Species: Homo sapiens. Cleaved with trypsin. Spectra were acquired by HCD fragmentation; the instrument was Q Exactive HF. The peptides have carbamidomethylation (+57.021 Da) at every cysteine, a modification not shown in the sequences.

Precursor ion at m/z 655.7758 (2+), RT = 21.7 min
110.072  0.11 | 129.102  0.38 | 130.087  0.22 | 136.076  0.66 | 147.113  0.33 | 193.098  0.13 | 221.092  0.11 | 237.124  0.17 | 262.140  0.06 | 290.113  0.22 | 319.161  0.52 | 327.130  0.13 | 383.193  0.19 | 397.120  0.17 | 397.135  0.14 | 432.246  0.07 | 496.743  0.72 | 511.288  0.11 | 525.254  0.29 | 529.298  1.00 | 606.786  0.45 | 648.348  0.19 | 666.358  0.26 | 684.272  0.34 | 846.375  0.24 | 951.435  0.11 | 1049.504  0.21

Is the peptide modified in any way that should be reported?
Yes, the peptide carries phosphorylation on S3.

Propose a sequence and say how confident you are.
YGS(+79.97)QEHPIGDK [99%]

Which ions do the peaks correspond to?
[(110.072, "imm(H)"), (129.102, "y1-18"), (130.087, "y1-17"), (136.076, "imm(Y)"), (147.113, "y1"), (193.098, "a2"), (221.092, "b2"), (262.140, "y2"), (290.113, "b3-98"), (319.161, "y3"), (383.193, "PIGD internal"), (432.246, "y4"), (496.743, "y9-98^2"), (511.288, "y5-18"), (525.254, "y10-98^2"), (529.298, "y5"), (606.786, "prec-98^2"), (648.348, "y6-18"), (666.358, "y6"), (684.272, "b6-98"), (951.435, "b9-98"), (1049.504, "y10-98")]

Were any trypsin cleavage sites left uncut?
No missed sites.